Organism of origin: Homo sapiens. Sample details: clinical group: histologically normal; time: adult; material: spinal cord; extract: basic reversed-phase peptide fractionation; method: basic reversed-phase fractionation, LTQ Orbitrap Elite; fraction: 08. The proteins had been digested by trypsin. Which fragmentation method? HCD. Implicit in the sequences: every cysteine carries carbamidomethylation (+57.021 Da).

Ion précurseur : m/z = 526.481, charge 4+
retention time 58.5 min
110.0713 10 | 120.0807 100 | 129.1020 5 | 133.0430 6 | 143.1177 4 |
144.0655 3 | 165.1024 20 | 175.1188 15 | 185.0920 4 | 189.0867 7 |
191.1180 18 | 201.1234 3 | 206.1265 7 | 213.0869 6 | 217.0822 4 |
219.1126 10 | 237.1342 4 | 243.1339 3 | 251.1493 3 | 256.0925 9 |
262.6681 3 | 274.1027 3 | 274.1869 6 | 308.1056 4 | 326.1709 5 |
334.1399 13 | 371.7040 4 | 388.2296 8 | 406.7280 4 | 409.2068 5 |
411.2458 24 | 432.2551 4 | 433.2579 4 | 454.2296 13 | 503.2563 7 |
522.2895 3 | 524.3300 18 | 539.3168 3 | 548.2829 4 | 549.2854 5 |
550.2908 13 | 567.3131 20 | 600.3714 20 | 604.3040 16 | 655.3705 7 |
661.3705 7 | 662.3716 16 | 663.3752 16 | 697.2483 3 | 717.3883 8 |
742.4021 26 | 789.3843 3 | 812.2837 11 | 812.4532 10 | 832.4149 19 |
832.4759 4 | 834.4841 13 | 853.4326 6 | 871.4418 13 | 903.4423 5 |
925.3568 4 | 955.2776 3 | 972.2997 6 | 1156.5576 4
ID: FCN[Deamidated]GTNHDGDIESMLHVR
Chance of being right: 85%
Could also be: FCNGTN[Deamidated]HDGDIESMLHVR (15%)
Elemental formula: C86H131N27O31S2
Organism: Homo sapiens
Measured neutral mass: 2101.895 Da
Residues the ladder does not order: F1-C2, N3-I11
Fragment ions for the leading candidate:
| m/z | ion |
|---|---|
| 175.1188 | y1 |
| 274.1869 | y2 |
| 411.2458 | y3 |
| 206.1265 | y3²⁺ |
| 524.3300 | y4 |
| 262.6681 | y4²⁺ |
| 655.3705 | y5 |
| 742.4021 | y6 |
| 371.7040 | y6²⁺ |
| 871.4418 | y7 |
| 308.1056 | b2 |
| 853.4326 | y7-H2O |
| 189.0867 | ES-CO internal |
| 217.0822 | ES internal |
| 237.1342 | HV internal |
| 243.1339 | IE internal |
| 251.1493 | LH internal |
| 256.0925 | N[Deamidated]GT-H2O internal |
| 274.1027 | N[Deamidated]GT internal |
| 110.0713 | Imm-H |
| 120.0807 | Imm-F |
| 133.0430 | Imm-C(cam) |